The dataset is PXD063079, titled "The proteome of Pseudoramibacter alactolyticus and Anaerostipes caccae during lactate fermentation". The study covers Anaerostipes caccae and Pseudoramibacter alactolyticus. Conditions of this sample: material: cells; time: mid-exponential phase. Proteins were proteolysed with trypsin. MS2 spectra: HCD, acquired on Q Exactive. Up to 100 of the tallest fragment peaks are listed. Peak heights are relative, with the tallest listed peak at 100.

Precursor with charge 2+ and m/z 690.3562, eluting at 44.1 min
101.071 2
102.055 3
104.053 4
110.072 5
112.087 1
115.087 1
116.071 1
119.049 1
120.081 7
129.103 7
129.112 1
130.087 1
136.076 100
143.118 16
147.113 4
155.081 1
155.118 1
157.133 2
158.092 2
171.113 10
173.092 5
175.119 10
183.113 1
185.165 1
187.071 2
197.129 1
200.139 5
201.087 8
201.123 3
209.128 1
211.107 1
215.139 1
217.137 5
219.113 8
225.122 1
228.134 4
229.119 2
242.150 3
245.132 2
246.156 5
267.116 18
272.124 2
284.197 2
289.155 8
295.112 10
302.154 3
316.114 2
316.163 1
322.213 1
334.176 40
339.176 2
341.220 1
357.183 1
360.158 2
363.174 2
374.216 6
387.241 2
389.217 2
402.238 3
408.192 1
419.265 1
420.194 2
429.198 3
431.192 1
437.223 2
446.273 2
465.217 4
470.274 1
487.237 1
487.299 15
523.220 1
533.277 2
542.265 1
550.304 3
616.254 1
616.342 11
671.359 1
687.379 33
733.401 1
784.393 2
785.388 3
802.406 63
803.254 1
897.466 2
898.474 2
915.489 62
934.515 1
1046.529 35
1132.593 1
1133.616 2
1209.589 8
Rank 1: GLYMLDAELQAR
Assignment confidence: high
Intensity explained: 81%
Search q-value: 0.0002
Source protein: Ferritin (ANACAC_03530, B0MIS5)
Taxon: Anaerostipes caccae
Neutral mass: 1378.698 Da
Residues the ladder does not order: G1-L2
Peak assignments:
175.119 y1+
246.156 y2+
374.216 y3+
487.299 y4+
616.342 y5+
687.379 y6+
802.406 y7+
915.489 y8+
1046.529 y9+
1209.589 y10+
171.113 b2+
334.176 b3+
465.217 b4+
158.092 y1-NH3+
470.274 y4-NH3+
784.393 y7-H2O+
316.163 b3-H2O+
143.118 a2+
437.223 a4+
173.092 int(AE-CO)
187.071 int(DA)
201.087 int(AE)
201.123 int(LD-CO)
217.137 int(ML-CO)
229.119 int(LD)
242.150 int(LQ)
245.132 int(ML)
267.116 int(YM-CO)
295.112 int(YM)
316.114 int(DAE)
360.158 int(MLD)
408.192 int(LYM)
429.198 int(LDAE)
523.220 int(YMLD)
101.071 immonium Q
102.055 immonium E
104.053 immonium M
112.087 immonium R-NH3
129.112 immonium R
136.076 immonium Y